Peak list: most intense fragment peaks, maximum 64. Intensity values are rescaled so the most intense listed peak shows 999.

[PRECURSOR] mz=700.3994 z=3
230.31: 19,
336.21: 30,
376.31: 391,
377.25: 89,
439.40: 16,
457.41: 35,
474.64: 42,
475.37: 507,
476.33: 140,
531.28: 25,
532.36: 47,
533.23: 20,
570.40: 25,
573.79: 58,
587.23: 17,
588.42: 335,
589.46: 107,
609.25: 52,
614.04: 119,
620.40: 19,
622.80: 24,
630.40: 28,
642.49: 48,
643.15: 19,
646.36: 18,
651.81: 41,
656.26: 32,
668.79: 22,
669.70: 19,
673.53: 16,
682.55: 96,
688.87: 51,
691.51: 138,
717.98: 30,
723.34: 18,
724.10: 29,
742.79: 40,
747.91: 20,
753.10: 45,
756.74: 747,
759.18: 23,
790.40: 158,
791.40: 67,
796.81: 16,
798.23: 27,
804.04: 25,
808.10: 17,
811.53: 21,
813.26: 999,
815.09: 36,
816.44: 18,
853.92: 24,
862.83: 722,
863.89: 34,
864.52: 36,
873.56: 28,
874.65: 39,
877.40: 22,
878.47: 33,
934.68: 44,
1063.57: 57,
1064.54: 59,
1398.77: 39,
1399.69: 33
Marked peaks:
  376.31 y1
  475.37 y2
  588.42 y3
  873.56 y6
  620.40 b3
  691.51 b4
  790.40 b5
  877.40 b6
  934.68 b7
  1063.57 b8
  532.36 b8²⁺
  614.04 b9²⁺
  642.49 b10²⁺
  1398.77 b11
  756.74 b12²⁺
  813.26 b13²⁺
  862.83 b14²⁺
  457.41 y2-H2O
  570.40 y3-H2O
  804.04 b13-H2O²⁺
  377.25 y1 13C
  476.33 y2 13C
  589.46 y3 13C
  791.40 b5 13C
  1399.69 b11 13C
Matches:
1. [TMT6plex]-IYNAVSGEYGDILVK[TMT6plex] (99%)
Precursor error: +2.3 ppm; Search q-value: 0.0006; Source protein: Histone H3 methyltransferase complex and RNA cleavage factor II complex (PAPYR_3031, A0ABQ8UNM3); Species: Paratrimastix pyriformis

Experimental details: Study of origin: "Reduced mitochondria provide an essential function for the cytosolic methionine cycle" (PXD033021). Taxon: Paratrimastix pyriformis. Sample details: material: cells; tmt channels: differential centrifugation subcellular fractions (LOPIT). enzyme=trypsin. The measurements used Orbitrap Fusion as the mass spectrometer and CID for fragmentation. Expect fragment mass errors of up to 0.5 m/z.